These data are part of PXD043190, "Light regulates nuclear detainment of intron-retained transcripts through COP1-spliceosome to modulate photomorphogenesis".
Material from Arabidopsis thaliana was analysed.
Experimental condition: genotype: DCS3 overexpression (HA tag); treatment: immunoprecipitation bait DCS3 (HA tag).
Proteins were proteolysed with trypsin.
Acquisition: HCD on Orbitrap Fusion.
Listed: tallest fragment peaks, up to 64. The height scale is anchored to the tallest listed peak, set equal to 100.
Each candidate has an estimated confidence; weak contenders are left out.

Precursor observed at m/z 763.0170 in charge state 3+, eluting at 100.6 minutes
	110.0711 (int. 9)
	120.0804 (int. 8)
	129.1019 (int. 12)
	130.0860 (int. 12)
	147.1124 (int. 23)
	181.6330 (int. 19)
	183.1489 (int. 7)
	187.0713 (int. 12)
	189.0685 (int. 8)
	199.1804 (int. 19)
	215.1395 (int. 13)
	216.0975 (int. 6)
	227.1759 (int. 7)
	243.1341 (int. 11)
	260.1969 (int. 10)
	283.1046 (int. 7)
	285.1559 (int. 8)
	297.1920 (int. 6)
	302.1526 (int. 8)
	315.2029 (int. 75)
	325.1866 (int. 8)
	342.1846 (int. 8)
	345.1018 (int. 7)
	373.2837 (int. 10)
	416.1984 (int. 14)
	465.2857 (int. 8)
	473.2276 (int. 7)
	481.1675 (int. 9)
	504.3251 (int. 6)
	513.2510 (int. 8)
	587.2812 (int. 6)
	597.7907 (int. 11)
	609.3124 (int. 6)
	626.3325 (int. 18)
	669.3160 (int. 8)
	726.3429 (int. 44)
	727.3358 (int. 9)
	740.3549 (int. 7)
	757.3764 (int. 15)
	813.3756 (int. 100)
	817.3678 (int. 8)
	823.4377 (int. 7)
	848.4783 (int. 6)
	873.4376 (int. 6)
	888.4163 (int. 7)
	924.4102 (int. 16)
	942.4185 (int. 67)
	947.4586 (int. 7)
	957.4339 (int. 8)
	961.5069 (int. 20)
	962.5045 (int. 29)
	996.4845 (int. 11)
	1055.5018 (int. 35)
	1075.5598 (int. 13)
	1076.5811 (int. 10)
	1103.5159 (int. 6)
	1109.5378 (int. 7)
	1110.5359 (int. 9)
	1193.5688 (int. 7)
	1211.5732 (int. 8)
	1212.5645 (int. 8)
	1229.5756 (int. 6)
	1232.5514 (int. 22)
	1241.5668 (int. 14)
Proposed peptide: MGINPIMMSAGELESGN(-17.03)AGEPAK [moderate]
Labelled peaks: y1-H2O 129.1019; y1-NH3 130.0860; y1 147.1124; int. GE 187.0713; b2 189.0685; int. EL-CO 215.1395; int. SAG 216.0975; int. EL 243.1341; int. GN(-17.03)AG 283.1046; int. GIN 285.1559; y3-H2O 297.1920; b3 302.1526; y3 315.2029; int. INP 325.1866; int. PIM 342.1846; b4 416.1984; int. PIMM 473.2276; b5 513.2510; b6-NH3 609.3124; b6 626.3325; y7 669.3160; y8 726.3429; b7-NH3 740.3549; b7 757.3764; y9 813.3756; b8 888.4163; y10-H2O 924.4102; y10 942.4185; b9-H2O 957.4339; y11 1055.5018; b11 1103.5159; b12 1232.5514; y13 1241.5668